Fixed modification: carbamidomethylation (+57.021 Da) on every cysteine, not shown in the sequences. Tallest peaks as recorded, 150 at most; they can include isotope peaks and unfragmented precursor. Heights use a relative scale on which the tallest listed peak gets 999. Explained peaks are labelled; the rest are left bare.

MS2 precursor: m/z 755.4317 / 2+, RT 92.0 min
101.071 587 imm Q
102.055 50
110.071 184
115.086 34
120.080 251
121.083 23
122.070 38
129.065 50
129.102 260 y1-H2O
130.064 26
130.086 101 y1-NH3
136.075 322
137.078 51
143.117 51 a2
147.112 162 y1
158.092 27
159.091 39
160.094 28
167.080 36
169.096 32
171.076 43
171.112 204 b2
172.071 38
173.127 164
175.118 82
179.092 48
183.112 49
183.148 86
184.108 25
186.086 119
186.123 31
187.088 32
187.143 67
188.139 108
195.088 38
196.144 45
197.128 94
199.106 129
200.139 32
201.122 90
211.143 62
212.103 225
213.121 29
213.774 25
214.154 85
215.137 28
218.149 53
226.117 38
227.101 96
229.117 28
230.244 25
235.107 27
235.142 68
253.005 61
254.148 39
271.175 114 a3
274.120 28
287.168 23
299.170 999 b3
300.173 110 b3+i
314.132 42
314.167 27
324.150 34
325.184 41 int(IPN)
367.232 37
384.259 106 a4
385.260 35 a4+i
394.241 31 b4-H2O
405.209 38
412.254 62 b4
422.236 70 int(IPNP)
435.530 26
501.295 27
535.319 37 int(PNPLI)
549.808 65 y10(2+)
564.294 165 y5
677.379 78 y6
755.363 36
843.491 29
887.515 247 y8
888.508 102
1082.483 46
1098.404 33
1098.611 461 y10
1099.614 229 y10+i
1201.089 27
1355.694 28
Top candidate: LGQIPNPLINTTTK
Reliability: 0.99
Modifications: none; Chemical formula: C67H116N18O21; Theoretical neutral mass: 1508.8562 Da; Error: -4.9 ppm; Intensity explained: 51%; Bond coverage: 7 of 13; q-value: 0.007; From protein: Chitin biosynthesis protein CHS5 (DASC09_063660, A0AAV5QVV6); Location: 118-131; Precursor neutral mass: 1508.849 Da; Stretches of unproven order: L1-G2, P5-N6, P7-L8, N10-T13

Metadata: The sample was digested using trypsin. MS/MS on Q Exactive, fragmentation by HCD.